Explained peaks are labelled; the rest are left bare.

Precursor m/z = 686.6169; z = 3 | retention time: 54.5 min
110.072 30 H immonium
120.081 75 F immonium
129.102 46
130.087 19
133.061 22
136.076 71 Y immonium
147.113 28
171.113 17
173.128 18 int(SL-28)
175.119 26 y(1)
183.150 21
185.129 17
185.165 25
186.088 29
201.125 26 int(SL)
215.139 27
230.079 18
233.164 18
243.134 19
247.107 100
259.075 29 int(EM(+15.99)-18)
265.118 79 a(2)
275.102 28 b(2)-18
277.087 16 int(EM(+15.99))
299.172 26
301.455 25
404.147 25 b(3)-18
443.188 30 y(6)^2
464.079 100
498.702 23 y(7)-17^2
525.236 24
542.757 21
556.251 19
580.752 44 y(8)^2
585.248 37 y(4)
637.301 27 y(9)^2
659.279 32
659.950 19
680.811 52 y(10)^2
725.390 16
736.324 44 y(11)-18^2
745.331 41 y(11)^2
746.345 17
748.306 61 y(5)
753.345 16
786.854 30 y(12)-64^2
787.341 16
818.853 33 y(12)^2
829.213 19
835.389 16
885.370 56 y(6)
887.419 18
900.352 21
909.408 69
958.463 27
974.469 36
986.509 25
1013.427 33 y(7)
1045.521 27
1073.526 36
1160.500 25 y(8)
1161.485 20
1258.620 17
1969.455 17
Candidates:
1. EYEM(+15.99)ESLFQHYC(+57.02)YSR, probability 99%
Modified residues: oxidation on M4 and carbamidomethylation on C12 | Chemical formula: C90H124N22O30S2 | Theoretical neutral mass: 2056.8295 Da | Precursor error: -0.3 ppm | Matched intensity: 47% | Bond coverage: 10 of 14 | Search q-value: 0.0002 | Source protein: Xaa-Pro dipeptidase (pepd, Q7SXT5) | Protein's organism: Danio rerio | Observed mass: 2056.829 Da | Stretches of unproven order: E1-E3, C12-S14

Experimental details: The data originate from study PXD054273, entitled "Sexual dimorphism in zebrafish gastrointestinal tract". The sample derives from Danio rerio. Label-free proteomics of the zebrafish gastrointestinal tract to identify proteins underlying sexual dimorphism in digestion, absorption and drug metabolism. The sample: material: gastrointestinal tract. The peptides result from digestion with trypsin. Instrument used: Q Exactive HF. Fragmentation used: HCD.